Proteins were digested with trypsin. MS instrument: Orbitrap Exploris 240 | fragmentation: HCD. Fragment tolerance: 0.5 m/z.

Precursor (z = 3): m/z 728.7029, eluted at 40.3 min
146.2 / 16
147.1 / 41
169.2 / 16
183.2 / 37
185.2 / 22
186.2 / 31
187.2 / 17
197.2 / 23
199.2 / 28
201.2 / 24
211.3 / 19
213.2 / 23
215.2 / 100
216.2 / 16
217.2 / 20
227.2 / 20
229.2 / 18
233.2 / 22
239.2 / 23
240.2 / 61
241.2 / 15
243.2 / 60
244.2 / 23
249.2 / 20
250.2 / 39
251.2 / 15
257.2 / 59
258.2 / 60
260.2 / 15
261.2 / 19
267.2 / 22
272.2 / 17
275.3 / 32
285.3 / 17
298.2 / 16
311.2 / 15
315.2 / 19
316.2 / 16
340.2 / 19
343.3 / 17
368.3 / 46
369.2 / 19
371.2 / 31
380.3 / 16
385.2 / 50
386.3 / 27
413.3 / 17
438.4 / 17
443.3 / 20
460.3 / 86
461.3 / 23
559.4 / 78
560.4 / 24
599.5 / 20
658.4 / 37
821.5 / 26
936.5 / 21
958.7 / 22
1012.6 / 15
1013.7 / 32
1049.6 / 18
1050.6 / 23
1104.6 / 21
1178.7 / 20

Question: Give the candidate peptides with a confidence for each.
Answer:
1) IEQQQLEHELDYVVGQQK (firm, 99%)

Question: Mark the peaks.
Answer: 147.1 is y1+, 186.2 is b3++, 215.2 is a2+, 243.2 is b2+, 257.2 is y2-H2O+, 258.2 is y2-NH3+, 275.3 is y2+, 343.3 is a3+, 371.2 is b3+, 385.2 is y3-H2O+, 443.3 is y4-NH3+, 460.3 is y4+, 461.3 is y4+ isotope, 559.4 is y5+, 560.4 is y5+ isotope, 658.4 is y6+, 821.5 is y7+, 936.5 is y8+, 1049.6 is y9+, 1178.7 is y10+

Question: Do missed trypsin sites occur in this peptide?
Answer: There are none.

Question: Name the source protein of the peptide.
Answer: Nuclear pore glycoprotein p62 isoform X1 (LOC409734, A0A7M7H2J8), residues 319 to 336.